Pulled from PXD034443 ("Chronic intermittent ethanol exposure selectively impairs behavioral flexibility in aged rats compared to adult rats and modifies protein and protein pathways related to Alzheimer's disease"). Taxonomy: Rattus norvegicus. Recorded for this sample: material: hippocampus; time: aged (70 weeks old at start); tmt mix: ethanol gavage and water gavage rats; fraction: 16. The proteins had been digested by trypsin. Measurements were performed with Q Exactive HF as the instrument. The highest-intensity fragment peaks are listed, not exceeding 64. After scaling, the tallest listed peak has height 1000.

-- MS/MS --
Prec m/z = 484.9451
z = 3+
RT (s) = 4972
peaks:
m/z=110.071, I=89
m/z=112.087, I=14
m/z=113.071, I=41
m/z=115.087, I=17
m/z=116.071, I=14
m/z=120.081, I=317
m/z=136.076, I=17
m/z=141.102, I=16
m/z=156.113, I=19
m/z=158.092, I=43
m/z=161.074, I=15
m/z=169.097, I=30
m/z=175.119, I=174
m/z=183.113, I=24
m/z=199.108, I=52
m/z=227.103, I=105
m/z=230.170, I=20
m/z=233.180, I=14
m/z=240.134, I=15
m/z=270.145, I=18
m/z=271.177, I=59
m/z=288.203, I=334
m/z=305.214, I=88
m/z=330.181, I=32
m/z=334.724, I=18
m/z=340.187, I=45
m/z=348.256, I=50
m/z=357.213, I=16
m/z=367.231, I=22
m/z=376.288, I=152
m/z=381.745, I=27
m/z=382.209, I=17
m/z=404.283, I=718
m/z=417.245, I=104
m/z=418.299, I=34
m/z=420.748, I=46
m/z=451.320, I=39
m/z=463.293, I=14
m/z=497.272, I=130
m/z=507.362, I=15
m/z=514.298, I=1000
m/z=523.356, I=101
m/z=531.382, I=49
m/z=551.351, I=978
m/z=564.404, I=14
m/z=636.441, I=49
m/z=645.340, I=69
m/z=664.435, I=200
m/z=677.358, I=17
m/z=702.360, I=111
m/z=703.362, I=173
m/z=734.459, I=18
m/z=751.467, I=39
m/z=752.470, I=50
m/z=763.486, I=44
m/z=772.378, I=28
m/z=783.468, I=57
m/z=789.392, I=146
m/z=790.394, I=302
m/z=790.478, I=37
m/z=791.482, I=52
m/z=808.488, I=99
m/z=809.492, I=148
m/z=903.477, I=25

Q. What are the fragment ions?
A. 175.119 [y1 +R]; 288.203 [y2 +L]; 417.245 [y3 +E]; 514.298 [y4 +P]; 645.340 [y5 +M]; 702.360 [y6 +G]; 789.392 [y7 +S]; 404.283 [b1 +(+304.21)-V]; 551.351 [b2 +F]; 664.435 [b3 +L]; 751.467 [b4 +S]; 808.488 [b5 +G]; 158.092 [y1-NH3]; 271.177 [y2-NH3]; 497.272 [y4-NH3]; 790.478 [b5-H2O]; 376.288 [a1]; 523.356 [a2]; 636.441 [a3]; 199.108 [int. PE-CO]; 227.103 [int. PE]; 340.187 [int. PEL]; 112.087 [R-NH3 immonium]; 120.081 [F immonium]; 305.214 [cleaved tag]

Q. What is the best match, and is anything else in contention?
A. (+304.21)-VFLSGMPELR - 99%